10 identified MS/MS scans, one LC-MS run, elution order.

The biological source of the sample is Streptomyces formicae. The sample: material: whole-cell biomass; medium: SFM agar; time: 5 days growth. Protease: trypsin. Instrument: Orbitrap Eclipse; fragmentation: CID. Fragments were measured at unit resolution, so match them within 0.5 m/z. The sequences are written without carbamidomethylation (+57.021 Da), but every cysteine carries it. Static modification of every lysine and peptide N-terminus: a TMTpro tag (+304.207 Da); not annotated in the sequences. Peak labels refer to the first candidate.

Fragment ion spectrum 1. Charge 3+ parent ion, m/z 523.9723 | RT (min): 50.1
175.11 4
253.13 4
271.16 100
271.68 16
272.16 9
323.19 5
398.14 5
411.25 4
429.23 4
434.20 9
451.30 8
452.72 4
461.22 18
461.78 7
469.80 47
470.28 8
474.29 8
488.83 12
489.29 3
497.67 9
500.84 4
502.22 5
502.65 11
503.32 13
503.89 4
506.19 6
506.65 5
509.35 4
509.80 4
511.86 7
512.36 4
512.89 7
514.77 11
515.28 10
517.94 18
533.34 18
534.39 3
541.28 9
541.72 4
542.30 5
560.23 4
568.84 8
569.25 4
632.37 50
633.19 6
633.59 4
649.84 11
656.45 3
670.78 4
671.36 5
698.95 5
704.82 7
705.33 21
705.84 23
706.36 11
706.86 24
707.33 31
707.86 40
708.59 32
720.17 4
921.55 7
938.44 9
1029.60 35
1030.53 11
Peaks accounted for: y4²⁺ at 271.16; b3 at 632.37; y8²⁺ at 469.80; b7 at 1029.60; prec-H2O³⁺ at 517.94; b2 at 533.34; y8-NH3²⁺ or y8-H2O²⁺ at 461.22; b9²⁺ at 649.84; b7+i at 1030.53; b7²⁺ or b2-H2O at 515.28; y8 at 938.44; b1 at 434.20; y2 at 272.16; y4 at 541.28; y10²⁺ at 568.84; b7-H2O²⁺ at 506.19; b3+i at 633.19; y3-NH3 at 411.25; y1 at 175.11; y5 at 656.45; b2+i at 534.39
Best hit: EVVPGQDIRPR
Assignment confidence: high
Modifications: only the fixed ones | Calculated monoisotopic mass: 1568.8959 Da | Protein match: Molybdopterin molybdenumtransferase (KY5_4124, A0A291QBZ6) | Position in protein: 190-200 | Order not shown by the fragments: P4-Q6, I8-R9

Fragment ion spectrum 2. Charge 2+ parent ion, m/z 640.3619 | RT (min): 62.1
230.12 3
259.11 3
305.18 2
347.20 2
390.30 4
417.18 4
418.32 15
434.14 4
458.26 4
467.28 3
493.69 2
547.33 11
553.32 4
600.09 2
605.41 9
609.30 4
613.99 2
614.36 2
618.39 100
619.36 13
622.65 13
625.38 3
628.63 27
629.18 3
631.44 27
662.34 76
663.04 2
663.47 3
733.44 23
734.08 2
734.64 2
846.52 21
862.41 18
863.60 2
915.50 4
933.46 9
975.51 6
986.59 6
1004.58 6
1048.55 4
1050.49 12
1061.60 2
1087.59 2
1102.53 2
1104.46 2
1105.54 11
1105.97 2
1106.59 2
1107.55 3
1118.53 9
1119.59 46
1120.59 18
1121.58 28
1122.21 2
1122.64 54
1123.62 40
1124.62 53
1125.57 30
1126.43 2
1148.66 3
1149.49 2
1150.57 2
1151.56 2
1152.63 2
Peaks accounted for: y6 at 618.39; b3 at 662.34; prec-H2O²⁺ at 631.44; b4 or y7 at 733.44; b5 at 846.52; y8 at 862.41; b1 at 418.32; y6+i at 619.36; b8 at 1105.54; y5 or b2 at 547.33; b6 at 933.46; b7-H2O at 986.59; b7 at 1004.58; y4-NH3 at 417.18; a1 at 390.30; b6-H2O at 915.50; y2-NH3 at 259.11; y3 at 347.20; b8-H2O at 1087.59; y8+i at 863.60
Best hit: LEDAISATR
Assignment confidence: high
Modifications: only the fixed ones | Calculated monoisotopic mass: 1278.7104 Da | Order not shown by the fragments: E2-D3, A4-I5

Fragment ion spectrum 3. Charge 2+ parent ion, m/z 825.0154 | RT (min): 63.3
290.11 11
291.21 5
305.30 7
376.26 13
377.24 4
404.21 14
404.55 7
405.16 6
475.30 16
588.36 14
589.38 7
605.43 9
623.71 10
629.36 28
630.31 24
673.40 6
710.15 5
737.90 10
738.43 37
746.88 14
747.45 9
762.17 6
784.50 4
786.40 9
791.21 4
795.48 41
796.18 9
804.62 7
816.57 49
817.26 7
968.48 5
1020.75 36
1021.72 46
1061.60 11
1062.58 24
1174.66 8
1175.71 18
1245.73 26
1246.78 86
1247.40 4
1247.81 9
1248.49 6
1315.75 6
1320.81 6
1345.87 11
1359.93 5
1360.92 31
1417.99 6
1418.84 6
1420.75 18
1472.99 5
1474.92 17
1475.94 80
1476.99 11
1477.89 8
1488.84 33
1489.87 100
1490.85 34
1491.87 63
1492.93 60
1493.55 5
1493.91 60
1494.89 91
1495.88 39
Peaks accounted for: b8²⁺ at 738.43; b4 at 1020.75; y5 at 629.36; y8 at 1245.73; b8 at 1474.92; b2 at 475.30; b1 at 404.21; b3 at 588.36; a1 at 376.26; y6 at 1061.60; y2 at 290.11; y8²⁺ at 623.71; y7 at 1174.66; b7 at 1359.93
Best hit: VAIKPLEDR
Assignment confidence: fairly high
Modifications: only the fixed ones | Calculated monoisotopic mass: 1648.0169 Da | Protein match: Co-chaperonin GroES (groES, A0A291QE72) | Position in protein: 8-16 | Order not shown by the fragments: P5-E7

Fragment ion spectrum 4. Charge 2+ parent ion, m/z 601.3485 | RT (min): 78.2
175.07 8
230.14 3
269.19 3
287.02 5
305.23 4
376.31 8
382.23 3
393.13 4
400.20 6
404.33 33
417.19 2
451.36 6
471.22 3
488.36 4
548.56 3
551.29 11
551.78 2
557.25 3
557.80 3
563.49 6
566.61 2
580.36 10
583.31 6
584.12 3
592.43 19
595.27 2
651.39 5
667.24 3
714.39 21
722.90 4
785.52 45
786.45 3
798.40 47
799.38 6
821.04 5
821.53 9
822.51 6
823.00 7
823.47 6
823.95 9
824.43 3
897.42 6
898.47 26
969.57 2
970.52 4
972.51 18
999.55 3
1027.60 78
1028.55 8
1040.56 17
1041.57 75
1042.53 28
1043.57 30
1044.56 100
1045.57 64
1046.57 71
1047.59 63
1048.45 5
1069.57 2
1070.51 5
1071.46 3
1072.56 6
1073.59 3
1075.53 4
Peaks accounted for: b6 at 1027.60; y6 at 798.40; b4 at 785.52; b1 at 404.33; b5 at 898.47; b3 at 714.39; prec-H2O²⁺ at 592.43; b2 at 551.29; b6+i at 1028.55; a1 at 376.31; y1 at 175.07; y6+i at 799.38; y5 at 651.39; y4 at 488.36; a6 at 999.55; b4+i at 786.45; y4-NH3 at 471.22; y3 at 417.19
Best hit: VFYALER
Assignment confidence: high
Modifications: only the fixed ones | Calculated monoisotopic mass: 1200.6827 Da | Protein match: Ribosomal silencing factor RsfS (rsfS, A0A291Q8A2) | Position in protein: 101-107 | Order not shown by the fragments: none

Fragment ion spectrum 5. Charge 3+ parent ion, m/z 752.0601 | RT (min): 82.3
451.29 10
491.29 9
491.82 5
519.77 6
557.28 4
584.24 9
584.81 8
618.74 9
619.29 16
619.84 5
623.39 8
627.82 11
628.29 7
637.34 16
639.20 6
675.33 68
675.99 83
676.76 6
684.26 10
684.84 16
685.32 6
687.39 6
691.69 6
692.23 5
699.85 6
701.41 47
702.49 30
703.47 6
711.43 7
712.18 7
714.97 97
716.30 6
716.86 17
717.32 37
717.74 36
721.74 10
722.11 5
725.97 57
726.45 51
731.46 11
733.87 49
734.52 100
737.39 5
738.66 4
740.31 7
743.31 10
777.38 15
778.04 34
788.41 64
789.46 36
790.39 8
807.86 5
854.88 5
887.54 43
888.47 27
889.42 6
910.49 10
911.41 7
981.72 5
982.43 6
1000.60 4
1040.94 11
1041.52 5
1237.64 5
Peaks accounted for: b11-H2O²⁺ at 675.33; y7 at 788.41; b12²⁺ at 733.87; y6 at 701.41; y8 at 887.54; y7+i at 789.46; y8+i at 888.47; y12²⁺ at 637.34; b11²⁺ at 684.84; b13²⁺ or y16-H2O²⁺ at 777.38; b18²⁺ at 1040.94; b10²⁺ at 627.82; b6 at 910.49; b9²⁺ or a2 at 584.24; b10-H2O²⁺ at 618.74; b4 at 740.31; b6+i at 911.41; b7 at 981.72; y9 at 1000.60
Best hit: FCAGGIAGESIVSPGCVIR
Assignment confidence: fairly high
Modifications: only the fixed ones | Calculated monoisotopic mass: 2253.1570 Da | Protein match: Glucose-1-phosphate adenylyltransferase (glgC, A0A291QLJ4) | Position in protein: 305-323 | Order not shown by the fragments: F1-G4, G5-I6, G8-S10, P14-I18

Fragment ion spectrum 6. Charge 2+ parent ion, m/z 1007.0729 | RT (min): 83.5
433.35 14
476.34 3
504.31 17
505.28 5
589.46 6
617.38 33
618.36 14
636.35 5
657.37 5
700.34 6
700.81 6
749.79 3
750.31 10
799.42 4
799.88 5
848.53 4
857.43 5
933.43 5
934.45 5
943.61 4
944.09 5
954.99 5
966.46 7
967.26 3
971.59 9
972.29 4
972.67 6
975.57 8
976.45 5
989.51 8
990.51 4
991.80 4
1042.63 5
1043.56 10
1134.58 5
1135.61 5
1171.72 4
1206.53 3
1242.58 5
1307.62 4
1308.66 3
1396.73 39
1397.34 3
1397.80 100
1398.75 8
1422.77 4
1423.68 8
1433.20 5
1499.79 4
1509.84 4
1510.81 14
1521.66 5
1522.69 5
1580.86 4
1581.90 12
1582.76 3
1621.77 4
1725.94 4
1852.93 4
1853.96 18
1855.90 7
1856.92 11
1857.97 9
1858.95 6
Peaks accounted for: y14 at 1396.73; b3 at 617.38; b2 at 504.31; b1 at 433.35; b3+i at 618.36; b7 or y9 at 971.59; a3 at 589.46; b2+i at 505.28; y12 at 1242.58; y16 at 1580.86; y15 at 1509.84; a7 at 943.61; a2 at 476.34
Best hit: QALPGSLAQAQELIGGR
Assignment confidence: fairly high
Modifications: only the fixed ones | Calculated monoisotopic mass: 2012.1339 Da | Order not shown by the fragments: P4-G5, S6-R17

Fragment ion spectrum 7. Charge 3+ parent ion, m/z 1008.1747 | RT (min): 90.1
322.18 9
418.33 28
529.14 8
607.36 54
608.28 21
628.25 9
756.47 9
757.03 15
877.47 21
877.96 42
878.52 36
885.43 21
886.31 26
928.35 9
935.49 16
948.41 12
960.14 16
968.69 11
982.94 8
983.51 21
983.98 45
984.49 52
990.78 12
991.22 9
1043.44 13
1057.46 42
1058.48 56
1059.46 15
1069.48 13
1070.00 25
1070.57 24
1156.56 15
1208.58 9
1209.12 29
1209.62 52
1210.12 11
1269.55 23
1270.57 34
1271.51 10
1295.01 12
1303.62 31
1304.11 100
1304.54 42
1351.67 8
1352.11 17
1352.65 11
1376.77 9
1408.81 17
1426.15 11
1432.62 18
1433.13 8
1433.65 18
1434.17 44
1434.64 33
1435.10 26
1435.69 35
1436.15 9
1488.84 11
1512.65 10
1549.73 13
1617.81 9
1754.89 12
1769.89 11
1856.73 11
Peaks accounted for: y5 at 607.36; b15²⁺ at 983.98; y9 at 1057.46; b13²⁺ at 877.96; b1 at 418.33; b17²⁺ at 1070.00; y11 at 1269.55; y7 at 885.43; y5+i at 608.28; y2 at 322.18; y13²⁺ or b11²⁺ at 756.47; b19²⁺ at 1208.58; b22²⁺ at 1351.67
Best hit: LPPLRPFEGAELEPDGDYDGVEFR
Assignment confidence: fairly high
Modifications: only the fixed ones | Calculated monoisotopic mass: 3021.5045 Da | Protein match: Pentapeptide repeat family protein (KY5_3699c, A0A291QB60) | Position in protein: 31-54 | Order not shown by the fragments: P2-E13, P14-D15, G16-D17, Y18-D19, G20-E22, F23-R24

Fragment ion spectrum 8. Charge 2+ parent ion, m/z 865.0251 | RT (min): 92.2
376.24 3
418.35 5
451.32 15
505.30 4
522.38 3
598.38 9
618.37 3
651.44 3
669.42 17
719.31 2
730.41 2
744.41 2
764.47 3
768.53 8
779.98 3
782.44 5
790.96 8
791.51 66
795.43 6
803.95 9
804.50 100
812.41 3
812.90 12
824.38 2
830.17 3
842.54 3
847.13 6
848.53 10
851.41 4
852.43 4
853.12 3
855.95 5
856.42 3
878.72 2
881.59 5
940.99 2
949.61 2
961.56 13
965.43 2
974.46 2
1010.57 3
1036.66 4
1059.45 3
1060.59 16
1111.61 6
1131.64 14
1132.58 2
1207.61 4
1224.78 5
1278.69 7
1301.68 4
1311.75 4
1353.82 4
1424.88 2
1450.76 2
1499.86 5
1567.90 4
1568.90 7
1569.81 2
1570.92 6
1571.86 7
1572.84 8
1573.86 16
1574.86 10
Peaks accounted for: y3 at 669.42; b7 at 1060.59; y1 at 451.32; b8 at 1131.64; b6 at 961.56; b5 at 848.53; y2 at 598.38; y4 at 768.53; b9 at 1278.69; y7 at 1111.61; y8 at 1224.78; y5 at 881.59; b2 at 505.30; y9 at 1353.82; y6 at 1010.57; b3 at 618.37; y3-H2O at 651.44; b1 at 376.24; b8+i at 1132.58; b4 at 719.31
Best hit: AELTELVAFK
Assignment confidence: high
Modifications: only the fixed ones | Calculated monoisotopic mass: 1728.0319 Da | Protein match: Catalyzes the cleavage of p-aminobenzoyl-glutamate to p-aminobenzoate and glutamate, subunit A (KY5_0868, A0A291Q315) | Position in protein: 19-28 | Order not shown by the fragments: none

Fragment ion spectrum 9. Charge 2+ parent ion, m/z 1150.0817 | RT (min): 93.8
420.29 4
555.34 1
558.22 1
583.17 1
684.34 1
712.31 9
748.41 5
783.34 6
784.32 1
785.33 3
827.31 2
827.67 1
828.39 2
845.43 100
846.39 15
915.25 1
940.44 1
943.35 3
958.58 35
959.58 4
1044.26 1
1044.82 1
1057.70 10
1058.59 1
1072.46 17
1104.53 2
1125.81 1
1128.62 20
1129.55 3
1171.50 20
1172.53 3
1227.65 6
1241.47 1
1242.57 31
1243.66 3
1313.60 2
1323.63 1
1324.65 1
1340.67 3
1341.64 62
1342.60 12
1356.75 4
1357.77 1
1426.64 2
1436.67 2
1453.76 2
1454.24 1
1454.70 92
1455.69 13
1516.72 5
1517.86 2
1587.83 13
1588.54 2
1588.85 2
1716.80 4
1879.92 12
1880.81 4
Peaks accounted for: y7 at 845.43; b10 at 1454.70; b9 at 1341.64; y8 at 958.58; b8 at 1242.57; y10 at 1128.62; b7 at 1171.50; b6 at 1072.46; y7+i at 846.39; b10+i at 1455.69; y14 at 1587.83; y16 at 1879.92; b9+i at 1342.60; y9 at 1057.70; b3 at 712.31; y11 at 1227.65; b4 at 783.34; y13 at 1516.72; y6 at 748.41; b1 at 420.29; y15 at 1716.80; y12 at 1356.75; y8+i at 959.58; y16+i at 1880.81; b5 at 943.35; b8+i at 1243.66; y10+i at 1129.55; b7+i at 1172.53; y14-H2O²⁺ at 785.33; a9 at 1313.60; a10 at 1426.64; y13+i at 1517.86; b10-H2O at 1436.67; y12+i at 1357.77; y9+i at 1058.59; a2 at 555.34; b4+i at 784.32; b9-H2O at 1323.63; a3 at 684.34; b9-H2O+i at 1324.65
Best hit: DYEACEVAVLPPFTDLR
Assignment confidence: high
Modifications: only the fixed ones | Calculated monoisotopic mass: 2298.1527 Da | Protein match: Triosephosphate isomerase (tpiA, A0A291Q5X7) | Position in protein: 39-55 | Order not shown by the fragments: P12-R17

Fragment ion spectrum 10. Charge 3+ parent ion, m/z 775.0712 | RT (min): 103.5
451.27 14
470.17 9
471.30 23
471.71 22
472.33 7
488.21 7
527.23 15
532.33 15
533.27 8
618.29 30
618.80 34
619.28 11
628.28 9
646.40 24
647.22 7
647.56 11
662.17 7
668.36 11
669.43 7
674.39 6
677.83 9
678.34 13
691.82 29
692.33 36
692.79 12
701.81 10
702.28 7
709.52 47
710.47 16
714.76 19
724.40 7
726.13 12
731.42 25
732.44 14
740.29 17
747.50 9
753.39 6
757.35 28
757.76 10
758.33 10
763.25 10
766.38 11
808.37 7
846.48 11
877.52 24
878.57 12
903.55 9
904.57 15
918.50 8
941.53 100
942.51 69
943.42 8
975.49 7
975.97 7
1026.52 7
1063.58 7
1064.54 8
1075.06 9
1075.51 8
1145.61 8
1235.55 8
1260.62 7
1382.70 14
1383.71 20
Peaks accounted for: y9 at 941.53; y9+i at 942.51; b4 at 709.52; b10²⁺ at 692.33; b9²⁺ at 618.80; y7 at 731.42; b6 at 877.52; y9²⁺ at 471.71; b11²⁺ at 740.29; b4+i at 710.47; b10 at 1382.70; y7+i at 732.44; b6+i at 878.57; b18²⁺ at 1075.06; b9 at 1235.55; y11 at 1145.61; b15²⁺ at 918.50; b16²⁺ at 975.49; b7 at 1063.58; y12 at 1260.62; y4 at 488.21; y6 at 674.39
Best hit: VTGFPAWDGFPLGDALAER
Assignment confidence: high
Modifications: only the fixed ones | Calculated monoisotopic mass: 2322.1969 Da | Protein match: N-acetylglucosamine-6P-responsive transcriptional repressor NagC, ROK family (KY5_3004c, A0A291Q8R6) | Position in protein: 169-187 | Order not shown by the fragments: V1-F4, P5-A6, D14-A15, A17-E18